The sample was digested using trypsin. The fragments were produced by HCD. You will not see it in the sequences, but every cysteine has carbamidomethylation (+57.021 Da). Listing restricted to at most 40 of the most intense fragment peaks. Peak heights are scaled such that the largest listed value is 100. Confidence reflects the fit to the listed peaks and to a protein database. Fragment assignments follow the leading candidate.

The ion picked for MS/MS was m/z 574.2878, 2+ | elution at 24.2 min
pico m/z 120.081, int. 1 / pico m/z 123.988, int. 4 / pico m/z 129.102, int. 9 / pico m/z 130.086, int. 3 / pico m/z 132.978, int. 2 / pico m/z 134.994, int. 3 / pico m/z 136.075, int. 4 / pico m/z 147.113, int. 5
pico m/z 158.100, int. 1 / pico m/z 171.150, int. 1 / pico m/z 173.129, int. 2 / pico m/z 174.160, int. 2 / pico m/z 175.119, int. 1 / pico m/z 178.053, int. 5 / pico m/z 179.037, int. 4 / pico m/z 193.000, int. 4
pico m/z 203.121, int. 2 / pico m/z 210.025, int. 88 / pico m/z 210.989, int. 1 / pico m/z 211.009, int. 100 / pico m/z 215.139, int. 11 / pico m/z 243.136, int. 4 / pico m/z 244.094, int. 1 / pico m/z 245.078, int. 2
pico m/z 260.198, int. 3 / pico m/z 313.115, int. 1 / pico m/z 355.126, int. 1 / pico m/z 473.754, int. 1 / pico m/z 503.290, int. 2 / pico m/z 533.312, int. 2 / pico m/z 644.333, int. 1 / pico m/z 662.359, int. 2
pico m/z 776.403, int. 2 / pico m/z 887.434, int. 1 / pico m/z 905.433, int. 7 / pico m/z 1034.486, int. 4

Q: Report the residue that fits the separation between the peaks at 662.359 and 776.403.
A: It works out to 114.044, which fits asparagine (N) (residue mass 114.043).

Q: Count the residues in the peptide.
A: 9 residues long.

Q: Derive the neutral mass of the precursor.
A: The neutral mass is 1146.561 Da, from (m/z − 1.00728) × 2.

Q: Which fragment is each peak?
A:
  147.113 y(1) +K
  260.198 y(2) +L
  533.312 y(4) +CI
  662.359 y(5) +E
  776.403 y(6) +N
  905.433 y(7) +E
  1034.486 y(8) +E
  243.136 b(2) +LE
  129.102 y(1)-H2O
  130.086 y(1)-NH3
  644.333 y(5)-H2O
  887.434 y(7)-H2O
  215.139 a(2)

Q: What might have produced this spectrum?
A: LEENECILK
Reliability: high, 99%